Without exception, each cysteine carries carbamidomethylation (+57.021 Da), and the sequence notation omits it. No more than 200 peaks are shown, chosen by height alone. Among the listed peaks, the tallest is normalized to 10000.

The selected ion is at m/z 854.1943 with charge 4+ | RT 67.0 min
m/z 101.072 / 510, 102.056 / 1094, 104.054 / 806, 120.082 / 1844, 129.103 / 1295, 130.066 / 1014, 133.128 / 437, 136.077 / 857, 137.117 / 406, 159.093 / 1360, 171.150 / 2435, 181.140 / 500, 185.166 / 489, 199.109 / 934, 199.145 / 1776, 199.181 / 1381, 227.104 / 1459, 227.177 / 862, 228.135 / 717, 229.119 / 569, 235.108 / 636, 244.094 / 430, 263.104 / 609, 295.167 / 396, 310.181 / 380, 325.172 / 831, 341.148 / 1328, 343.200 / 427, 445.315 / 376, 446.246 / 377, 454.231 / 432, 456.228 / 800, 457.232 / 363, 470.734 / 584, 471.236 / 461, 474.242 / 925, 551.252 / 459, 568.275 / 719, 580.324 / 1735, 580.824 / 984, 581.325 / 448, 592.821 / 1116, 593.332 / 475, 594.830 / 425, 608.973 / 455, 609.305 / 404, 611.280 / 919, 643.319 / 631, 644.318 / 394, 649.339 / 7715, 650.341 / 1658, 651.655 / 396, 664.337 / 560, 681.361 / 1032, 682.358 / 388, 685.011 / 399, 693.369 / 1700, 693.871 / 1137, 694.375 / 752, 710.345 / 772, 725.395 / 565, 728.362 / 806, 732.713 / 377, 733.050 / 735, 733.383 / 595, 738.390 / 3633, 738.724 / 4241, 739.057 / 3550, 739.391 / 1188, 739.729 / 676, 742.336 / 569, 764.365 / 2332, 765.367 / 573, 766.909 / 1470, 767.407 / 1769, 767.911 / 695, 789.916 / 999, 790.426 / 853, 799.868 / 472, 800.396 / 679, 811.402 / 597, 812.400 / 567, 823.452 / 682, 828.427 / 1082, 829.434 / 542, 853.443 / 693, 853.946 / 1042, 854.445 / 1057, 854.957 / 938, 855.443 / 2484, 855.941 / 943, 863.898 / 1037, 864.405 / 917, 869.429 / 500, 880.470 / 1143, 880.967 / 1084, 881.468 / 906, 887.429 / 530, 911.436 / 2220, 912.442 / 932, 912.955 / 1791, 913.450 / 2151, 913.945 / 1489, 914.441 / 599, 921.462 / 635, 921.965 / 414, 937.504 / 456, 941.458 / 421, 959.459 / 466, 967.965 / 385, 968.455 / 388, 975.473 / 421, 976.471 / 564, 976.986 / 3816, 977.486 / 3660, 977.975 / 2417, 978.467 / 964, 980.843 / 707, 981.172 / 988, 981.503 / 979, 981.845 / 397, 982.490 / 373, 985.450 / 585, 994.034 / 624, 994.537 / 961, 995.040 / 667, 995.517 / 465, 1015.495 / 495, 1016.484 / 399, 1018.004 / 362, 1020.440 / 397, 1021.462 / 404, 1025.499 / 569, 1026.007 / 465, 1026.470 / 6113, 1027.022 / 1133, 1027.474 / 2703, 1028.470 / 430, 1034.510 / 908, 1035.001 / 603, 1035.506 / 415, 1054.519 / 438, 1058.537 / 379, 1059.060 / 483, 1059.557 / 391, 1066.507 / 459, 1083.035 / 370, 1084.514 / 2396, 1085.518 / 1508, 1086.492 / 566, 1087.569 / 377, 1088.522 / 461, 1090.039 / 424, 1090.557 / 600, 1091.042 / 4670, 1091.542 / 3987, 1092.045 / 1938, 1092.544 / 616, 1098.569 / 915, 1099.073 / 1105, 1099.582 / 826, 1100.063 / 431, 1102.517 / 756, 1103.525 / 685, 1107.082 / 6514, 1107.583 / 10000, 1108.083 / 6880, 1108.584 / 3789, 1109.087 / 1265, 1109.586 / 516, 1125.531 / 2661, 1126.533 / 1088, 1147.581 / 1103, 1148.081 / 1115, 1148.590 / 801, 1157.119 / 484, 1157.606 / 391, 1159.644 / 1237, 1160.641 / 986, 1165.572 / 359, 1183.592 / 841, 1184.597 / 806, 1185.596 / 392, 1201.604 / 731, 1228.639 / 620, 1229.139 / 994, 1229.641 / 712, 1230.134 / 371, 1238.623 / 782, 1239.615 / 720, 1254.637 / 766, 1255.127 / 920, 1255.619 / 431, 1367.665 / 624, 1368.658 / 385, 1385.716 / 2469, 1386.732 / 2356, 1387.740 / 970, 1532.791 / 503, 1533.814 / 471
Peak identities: 1107.583 (y20++ M+1) | 1108.083 (y20++ M+2) | 1107.082 (y20++) | 738.724 (y20+++ M+1) | 1108.584 (y20++ M+3) | 738.390 (y20+++) | 739.057 (y20+++ M+2) | 1385.716 (y13) | 171.150 (a2) | 1084.514 (b13-H2O) | 120.082 (Imm-F) | 199.145 (b2) | 767.407 (y14++ M+1) | 580.324 (y11++) | 693.369 (y13++) | 1085.518 (b13-H2O M+1) | 766.909 (y14++) | 341.148 (int. PEN) | 129.103 (y1-H2O) | 1159.644 (y11) | 739.391 (y20+++ M+3) | 880.470 (y16++) | 693.871 (y13++ M+1) | 1099.073 (y20-NH3++ M+1) | 102.056 (Imm-E) | 880.967 (y16++ M+1) | 681.361 (int. PENLNL) | 1229.139 (y23++ M+1) | 981.172 (y29+++ M+1) | 1160.641 (y11 M+1) | 580.824 (y11++ M+1) | 981.503 (y29+++ M+2) | 994.537 (y18++ M+1) | 474.242 (b5) | 1098.569 (y20-NH3++) | 881.468 (y16++ M+2) | 1183.592 (b14-H2O) | 1099.582 (y20-NH3++ M+2) | 104.054 (Imm-M) | 1184.597 (b14-H2O M+1) | 456.228 (b5-H2O) | 1102.517 (b13) | 694.375 (y13++ M+2) | 1201.604 (b14) | 568.275 (int. PENLN) | 1229.641 (y23++ M+2) | 980.843 (y29+++) | 767.911 (y14++ M+2) | 1103.525 (b13 M+1) | 823.452 (y15++) | 800.396 (b9) | 995.040 (y18++ M+2) | 994.034 (y18++) | 1228.639 (y23++) | 887.429 (b10) | 1532.791 (y14) | 869.429 (b10-H2O) | 1015.495 (b12) | 581.325 (y11++ M+2) | 454.231 (int. PENL) | 343.200 (b4) | 981.845 (y29+++ M+3) | 1185.596 (b14-H2O M+2) | 1058.537 (y19++) | 446.246 (a5) | 445.315 (y4) | 1230.134 (y23++ M+3) | 457.232 (b5-H2O M+1)
Peptide call: VVGSMPTAGSAGSVPENLNLFPEPGSKSEEIGKK - 90%
Modified residues: none
Theoretical neutral mass: 3412.7184 Da
Mass error: +8.7 ppm
Bonds covered: 17 of 33
Source protein: Stromal membrane-associated protein 2 (SMAP2, Q8WU79)
Organism: Homo sapiens
Precursor neutral mass: 3412.748 Da
Order not fixed by the main ion series: G3-S4, P6-G9, N17-L18, P22-E23, P24-E30, I31-K34

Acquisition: Taxonomy: Homo sapiens. Proteolytic enzyme: trypsin. Fragmentation mode: HCD.